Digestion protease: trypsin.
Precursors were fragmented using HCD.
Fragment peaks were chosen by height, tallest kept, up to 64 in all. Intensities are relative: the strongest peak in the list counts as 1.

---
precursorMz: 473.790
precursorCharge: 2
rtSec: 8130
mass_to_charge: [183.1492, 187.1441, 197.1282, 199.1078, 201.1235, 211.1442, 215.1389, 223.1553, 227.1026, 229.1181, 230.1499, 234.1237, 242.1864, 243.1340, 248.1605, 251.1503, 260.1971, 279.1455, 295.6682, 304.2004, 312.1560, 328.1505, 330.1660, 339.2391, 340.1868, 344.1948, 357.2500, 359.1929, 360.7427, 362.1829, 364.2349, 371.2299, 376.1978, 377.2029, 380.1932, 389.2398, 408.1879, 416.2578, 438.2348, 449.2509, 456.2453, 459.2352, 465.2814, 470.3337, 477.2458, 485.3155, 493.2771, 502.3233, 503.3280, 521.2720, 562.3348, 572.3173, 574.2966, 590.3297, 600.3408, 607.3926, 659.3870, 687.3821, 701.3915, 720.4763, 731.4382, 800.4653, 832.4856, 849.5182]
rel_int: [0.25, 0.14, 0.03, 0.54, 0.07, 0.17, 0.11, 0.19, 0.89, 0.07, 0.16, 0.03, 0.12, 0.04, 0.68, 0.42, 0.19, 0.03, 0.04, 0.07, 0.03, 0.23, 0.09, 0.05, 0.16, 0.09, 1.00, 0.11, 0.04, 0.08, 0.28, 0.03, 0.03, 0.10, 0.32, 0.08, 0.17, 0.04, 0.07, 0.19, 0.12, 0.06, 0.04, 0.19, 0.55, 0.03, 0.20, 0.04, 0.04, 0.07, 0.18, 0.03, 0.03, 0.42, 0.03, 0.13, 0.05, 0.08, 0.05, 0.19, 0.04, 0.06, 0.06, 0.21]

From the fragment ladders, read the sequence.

The 2+ precursor ion, m/z 473.790, has neutral mass 945.565 Da.

The y-ion series, read from the C-terminus, with a start of 19.018 (water plus a proton):
y2 260.1971: +241.1793 = a mass that would fit K + L/I
y3 357.2500: +97.0529 = P
y4 470.3337: +113.0837 = L/I
y5 607.3926: +137.0589 = H
y6 720.4763: +113.0837 = L/I
y7 849.5182: +129.0419 = E
From the last y ion up to MH+: 97.05 = P

Beginning at a proton (1.007), read the b ions from the N-terminus:
b2 227.1026: +226.0953 = a mass that would fit E + P
b3 340.1868: +113.0842 = L/I
b4 477.2458: +137.0590 = H
b5 590.3297: +113.0839 = L/I
b6 687.3821: +97.0524 = P
b7 800.4653: +113.0832 = L/I
Difference between MH+ less water and the last b ion: 128.10 = K

Result: PEIHIPLK, 945.565 Da (calculated). Telling L from I takes more than these masses.

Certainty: 99%
Fragment assignments:
  183.15 internal IP-CO
  199.11 a2
  211.14 internal IP
  215.14 internal EI-CO
  223.16 internal IH-CO
  227.10 b2
  242.19 y2-H2O
  243.13 internal EI
  251.15 internal IH
  260.20 y2
  295.67 b5^2
  304.20 y5^2
  339.24 y3-H2O
  340.19 b3
  344.19 b6^2
  357.25 y3
  360.74 y6^2
  362.18 internal EIH-H2O
  364.23 internal IHI
  380.19 internal EIH
  416.26 y7-H2O^2
  449.25 a4
  459.24 b4-H2O
  465.28 parent-NH3^2
  470.33 y4
  477.25 b4
  493.28 internal EIHI
  562.33 a5
  572.32 b5-H2O
  590.33 b5
  607.39 y5
  659.39 a6
  687.38 b6
  720.48 y6
  800.47 b7
  832.49 y7-NH3
  849.52 y7